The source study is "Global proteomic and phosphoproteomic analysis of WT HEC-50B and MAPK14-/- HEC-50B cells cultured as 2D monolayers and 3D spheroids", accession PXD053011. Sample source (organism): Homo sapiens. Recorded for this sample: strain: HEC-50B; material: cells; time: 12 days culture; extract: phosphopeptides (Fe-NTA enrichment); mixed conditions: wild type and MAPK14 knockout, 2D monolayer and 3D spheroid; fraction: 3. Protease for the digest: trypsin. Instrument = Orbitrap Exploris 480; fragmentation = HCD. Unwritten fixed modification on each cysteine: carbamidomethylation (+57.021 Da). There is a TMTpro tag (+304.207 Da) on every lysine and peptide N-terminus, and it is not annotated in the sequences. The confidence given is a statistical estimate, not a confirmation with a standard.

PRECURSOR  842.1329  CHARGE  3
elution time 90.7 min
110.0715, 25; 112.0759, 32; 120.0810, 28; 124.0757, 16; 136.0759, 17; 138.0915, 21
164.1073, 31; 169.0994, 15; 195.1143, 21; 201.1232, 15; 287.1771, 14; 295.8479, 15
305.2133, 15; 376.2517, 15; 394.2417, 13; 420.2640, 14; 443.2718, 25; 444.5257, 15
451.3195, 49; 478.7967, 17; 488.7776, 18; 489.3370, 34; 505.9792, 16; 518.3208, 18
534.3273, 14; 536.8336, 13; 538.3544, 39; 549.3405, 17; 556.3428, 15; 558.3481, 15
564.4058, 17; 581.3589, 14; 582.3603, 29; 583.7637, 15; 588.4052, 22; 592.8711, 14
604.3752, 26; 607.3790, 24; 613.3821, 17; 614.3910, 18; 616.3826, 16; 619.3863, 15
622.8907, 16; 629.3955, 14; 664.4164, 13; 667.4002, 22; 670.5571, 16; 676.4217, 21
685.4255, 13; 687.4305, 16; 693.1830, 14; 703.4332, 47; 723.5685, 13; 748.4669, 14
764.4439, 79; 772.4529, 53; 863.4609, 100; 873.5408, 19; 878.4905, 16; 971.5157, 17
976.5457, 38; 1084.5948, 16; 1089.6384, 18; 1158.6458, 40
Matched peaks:
mz,ion
451.3195,y1 +K
538.3544,y2 +S
667.4002,y3 +E
764.4439,y4 +P
878.4905,y5 +N
376.2517,b1 +A
489.3370,b2 +I
588.4052,b3 +V
703.4332,b4 +D
863.4609,b5 +C
976.5457,b6 +I
1089.6384,b7 +I
685.4255,b4-H2O
1158.6458,b8-H2O
305.2133,cleaved tag
Best hit: AIVDCIISIVEENPESK
Est. probability: 99%
PTMs: only the fixed ones | Elemental formula: C98[13C]14H188N22[15N]4O36S | Calculated mass: 2523.3751 Da | Explained intensity: 38% | Backbone bonds with an ion: 12 of 16 | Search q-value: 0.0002 | Protein match: Coatomer subunit gamma-2 (COPG2, Q9UBF2) | Protein positions: 416-432 | Species: Homo sapiens